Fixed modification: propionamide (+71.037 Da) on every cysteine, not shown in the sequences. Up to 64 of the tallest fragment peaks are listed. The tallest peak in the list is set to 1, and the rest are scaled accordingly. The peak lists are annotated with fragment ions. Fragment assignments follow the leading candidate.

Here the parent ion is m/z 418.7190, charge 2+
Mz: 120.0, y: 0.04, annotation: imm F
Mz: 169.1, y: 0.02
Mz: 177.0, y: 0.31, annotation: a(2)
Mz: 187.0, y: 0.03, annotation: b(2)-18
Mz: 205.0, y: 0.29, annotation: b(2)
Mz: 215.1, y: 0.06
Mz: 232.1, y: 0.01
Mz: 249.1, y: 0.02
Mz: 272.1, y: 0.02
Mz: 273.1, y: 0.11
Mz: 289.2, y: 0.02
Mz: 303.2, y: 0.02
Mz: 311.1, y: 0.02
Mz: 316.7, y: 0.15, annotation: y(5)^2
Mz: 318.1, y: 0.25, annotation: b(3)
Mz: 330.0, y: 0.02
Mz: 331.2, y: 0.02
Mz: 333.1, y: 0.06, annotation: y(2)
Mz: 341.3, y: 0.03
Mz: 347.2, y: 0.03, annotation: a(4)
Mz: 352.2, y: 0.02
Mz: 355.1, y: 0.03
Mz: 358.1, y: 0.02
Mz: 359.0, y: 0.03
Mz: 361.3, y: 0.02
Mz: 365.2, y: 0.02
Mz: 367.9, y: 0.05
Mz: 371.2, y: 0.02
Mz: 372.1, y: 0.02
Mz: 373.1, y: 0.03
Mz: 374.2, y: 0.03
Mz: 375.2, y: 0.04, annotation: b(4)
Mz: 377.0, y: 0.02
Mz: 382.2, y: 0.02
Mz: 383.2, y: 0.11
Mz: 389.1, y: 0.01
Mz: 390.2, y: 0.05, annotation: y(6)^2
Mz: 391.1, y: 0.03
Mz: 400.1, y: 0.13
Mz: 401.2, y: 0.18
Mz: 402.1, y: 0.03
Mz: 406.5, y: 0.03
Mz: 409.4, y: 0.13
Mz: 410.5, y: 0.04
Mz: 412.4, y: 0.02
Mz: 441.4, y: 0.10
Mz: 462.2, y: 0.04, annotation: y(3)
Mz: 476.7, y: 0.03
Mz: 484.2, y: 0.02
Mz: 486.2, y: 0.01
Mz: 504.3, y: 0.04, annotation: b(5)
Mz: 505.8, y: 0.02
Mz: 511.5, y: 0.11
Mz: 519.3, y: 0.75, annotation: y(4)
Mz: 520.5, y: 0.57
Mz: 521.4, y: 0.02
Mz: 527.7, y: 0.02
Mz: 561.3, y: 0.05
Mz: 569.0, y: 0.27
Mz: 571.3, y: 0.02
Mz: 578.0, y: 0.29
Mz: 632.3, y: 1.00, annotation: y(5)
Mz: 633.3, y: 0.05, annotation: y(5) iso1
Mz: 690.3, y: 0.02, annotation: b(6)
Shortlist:
1) GFLGEWK - 99%
Mass error: +0.7 ppm | Share of listed intensity explained: 52% | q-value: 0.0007

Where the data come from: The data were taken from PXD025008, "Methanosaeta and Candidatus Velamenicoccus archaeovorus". The sample: run type: fraction series; organism: Methanosaeta and Candidatus Velamenicoccus archaeovorus (enrichment culture); material: cells; medium: methanogenic medium with limonene as carbon source; extract: 10 000 S pellet (10kS cells); fraction: gel slice 02. Cleavage enzyme: trypsin. Spectra from LTQ Orbitrap Velos, fragmentation method CID. Low-resolution MS/MS; allow 0.5 m/z on fragment masses.